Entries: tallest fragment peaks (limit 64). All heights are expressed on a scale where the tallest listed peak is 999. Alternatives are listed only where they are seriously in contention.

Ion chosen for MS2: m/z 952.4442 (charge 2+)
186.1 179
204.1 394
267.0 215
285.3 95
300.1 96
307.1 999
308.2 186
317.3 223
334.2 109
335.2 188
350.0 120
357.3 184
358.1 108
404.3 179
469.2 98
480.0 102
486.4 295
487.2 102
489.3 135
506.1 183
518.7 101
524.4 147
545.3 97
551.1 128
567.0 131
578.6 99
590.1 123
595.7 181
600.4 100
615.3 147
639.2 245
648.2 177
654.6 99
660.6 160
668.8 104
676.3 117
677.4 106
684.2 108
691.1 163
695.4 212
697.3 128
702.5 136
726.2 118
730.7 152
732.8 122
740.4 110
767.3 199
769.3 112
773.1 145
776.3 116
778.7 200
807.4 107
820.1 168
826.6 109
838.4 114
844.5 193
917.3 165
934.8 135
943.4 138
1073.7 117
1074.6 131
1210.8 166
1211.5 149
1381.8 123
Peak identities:
ion	m/z
y2	204.1
y3	317.3
y4	404.3
y10	1073.7
y11	1210.8
y13++	691.1
y16++	844.5
b5	524.4
y2-H2O	186.1
y3-NH3	300.1
b5-H2O	506.1
b7-H2O	676.3
parent-H2O++	943.4
Plausible peptides:
1. TDGSYGIHGTNSFYSIGK	0.99
Precursor error: -0.5 ppm
Bond coverage: 7 of 17
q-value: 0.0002
From protein: ErfK/YbiS/YcfS/YnhG family protein (Ccel_2590, B8I6S6)
Position in protein: 240-257
Neutral mass: 1902.874 Da

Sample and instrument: The sample: organism: Ruminiclostridium cellulolyticum + Desulfovibrio vulgaris + Methanospirillum hungatei + Methanosaeta concilii; strain: H10 + Hildenborough + JF-1 + GP6; material: cells (quad-culture cell pellet); medium: modified VM medium with 10 g/L cellulose. Proteins were cut into peptides with trypsin. Instrument used: LTQ Orbitrap Elite. Fragmentation used: HCD. The fragment scans are low resolution (about ±0.5 m/z).